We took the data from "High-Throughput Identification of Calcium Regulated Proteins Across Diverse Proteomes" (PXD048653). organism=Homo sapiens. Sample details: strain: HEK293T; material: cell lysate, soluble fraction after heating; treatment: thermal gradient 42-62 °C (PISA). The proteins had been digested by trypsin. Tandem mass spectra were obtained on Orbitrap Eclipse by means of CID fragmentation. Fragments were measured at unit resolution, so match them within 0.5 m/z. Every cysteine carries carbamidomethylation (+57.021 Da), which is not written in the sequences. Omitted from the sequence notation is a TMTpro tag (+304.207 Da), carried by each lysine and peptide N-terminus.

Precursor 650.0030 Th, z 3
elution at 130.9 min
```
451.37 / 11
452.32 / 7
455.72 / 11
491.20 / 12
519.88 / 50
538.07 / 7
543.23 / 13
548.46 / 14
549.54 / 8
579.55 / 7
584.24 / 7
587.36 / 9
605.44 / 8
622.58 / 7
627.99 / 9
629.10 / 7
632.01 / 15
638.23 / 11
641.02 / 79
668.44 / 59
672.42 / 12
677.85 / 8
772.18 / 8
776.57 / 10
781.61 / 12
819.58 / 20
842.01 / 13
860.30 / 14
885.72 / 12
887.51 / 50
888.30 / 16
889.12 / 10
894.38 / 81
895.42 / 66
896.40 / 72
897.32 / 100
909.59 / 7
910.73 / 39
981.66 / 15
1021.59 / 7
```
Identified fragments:
519.88: y8^2+
584.24: y9^2+ +E
641.02: y10^2+ +L
772.18: y12^2+ +FD
668.44: b3 +TFD
781.61: b4 +L
910.73: b5 +E
981.66: b6 +A
887.51: b12^2+
672.42: y5-17
819.58: y6-17
1021.59: y8-17
632.01: y10-18^2+
Assignment: TFDLEAMFEQTRR
Confidence: 0.99
Next best: none found
Modifications: only the fixed ones; Formula: C79[13C]7H135N21[15N]2O26S; Calculated mass: 1946.9845 Da; Backbone bonds with an ion: 6 of 12; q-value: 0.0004; Source protein: WD repeat-containing protein 70 (WDR70, Q9NW82)